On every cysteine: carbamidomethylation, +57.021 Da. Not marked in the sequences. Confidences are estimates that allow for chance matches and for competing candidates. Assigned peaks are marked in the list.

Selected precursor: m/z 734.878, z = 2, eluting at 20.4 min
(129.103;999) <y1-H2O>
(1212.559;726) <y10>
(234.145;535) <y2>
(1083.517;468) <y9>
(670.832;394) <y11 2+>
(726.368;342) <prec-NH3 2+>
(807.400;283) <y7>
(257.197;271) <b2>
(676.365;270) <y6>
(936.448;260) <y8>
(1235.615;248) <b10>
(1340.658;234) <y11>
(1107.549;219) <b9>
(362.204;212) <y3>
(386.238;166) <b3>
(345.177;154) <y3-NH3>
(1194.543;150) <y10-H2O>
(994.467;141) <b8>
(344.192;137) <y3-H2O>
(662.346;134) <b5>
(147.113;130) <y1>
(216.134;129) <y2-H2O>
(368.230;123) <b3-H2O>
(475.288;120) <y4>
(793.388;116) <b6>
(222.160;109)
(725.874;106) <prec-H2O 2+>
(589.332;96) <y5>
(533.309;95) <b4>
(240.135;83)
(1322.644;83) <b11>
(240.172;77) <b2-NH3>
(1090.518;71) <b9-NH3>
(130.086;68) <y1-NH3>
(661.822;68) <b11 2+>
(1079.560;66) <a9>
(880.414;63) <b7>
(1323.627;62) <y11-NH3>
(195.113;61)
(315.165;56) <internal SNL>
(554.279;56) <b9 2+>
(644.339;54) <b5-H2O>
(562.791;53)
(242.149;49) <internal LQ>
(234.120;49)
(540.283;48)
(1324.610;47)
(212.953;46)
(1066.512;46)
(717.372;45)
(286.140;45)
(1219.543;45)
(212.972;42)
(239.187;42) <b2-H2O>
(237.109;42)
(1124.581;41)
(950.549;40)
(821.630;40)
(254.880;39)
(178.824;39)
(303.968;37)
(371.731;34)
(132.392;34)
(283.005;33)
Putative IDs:
1) KKEFEMSNLQSK | firm
Chemical formula: C63H105N17O21S
Calculated monoisotopic mass: 1467.7392 Da
Intensity explained: 88%
Cleavages seen: 11 of 11
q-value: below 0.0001
Order not fixed by the main ion series: none

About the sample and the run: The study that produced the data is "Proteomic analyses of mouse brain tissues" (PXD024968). This sample is of Mus musculus origin. The peptides result from digestion with trypsin. Spectra from Q Exactive HF, fragmentation method HCD.